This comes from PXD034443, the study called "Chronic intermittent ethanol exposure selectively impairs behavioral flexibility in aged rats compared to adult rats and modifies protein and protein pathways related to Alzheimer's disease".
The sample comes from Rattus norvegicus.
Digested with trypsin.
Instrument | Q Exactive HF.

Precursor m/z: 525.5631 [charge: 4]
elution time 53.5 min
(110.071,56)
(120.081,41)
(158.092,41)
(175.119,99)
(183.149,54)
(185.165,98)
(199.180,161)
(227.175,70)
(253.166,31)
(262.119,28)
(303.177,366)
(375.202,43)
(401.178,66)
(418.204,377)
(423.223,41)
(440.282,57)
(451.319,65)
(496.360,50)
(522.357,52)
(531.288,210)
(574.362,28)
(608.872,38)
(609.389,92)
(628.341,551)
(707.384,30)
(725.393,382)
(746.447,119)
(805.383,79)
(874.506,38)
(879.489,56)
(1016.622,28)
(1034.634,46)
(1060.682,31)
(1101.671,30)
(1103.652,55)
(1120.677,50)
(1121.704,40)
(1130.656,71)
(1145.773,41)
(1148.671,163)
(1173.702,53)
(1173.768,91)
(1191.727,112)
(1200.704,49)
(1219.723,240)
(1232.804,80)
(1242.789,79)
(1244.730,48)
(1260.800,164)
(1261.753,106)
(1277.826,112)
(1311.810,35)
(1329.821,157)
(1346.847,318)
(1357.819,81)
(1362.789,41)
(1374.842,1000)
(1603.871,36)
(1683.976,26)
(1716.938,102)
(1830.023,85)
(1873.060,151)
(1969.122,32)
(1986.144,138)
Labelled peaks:
mz,ion
158.092,y1-NH3
175.119,y1
199.180,internal-LI-CO
227.175,internal-LI
303.177,y3
401.178,y4-NH3
418.204,y4
423.223,internal-PPLN[+0.9840]
531.288,y5
628.341,y6
725.393,y7
1145.773,a7
1173.768,b7
1232.804,a8
1242.789,b8-H2O
1260.800,b8
1346.847,a9
1357.819,b9-NH3
1374.842,b9
Interpretation: [+304.2071]-ILIRPLYSNPPLN[+0.9840]GAR
ID confidence: firm, 99%
Chemical formula: C90[13C]7H160N24[15N]2O25
Calculated monoisotopic mass: 2098.2223 Da
Precursor error: +0.4 ppm
Bond coverage: 8 of 15
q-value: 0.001
Protein: Aspartate aminotransferase, mitochondrial (Got2, P00507)
Residues: 310-325
Protein's organism: Rattus norvegicus
Observed mass: 2098.223 Da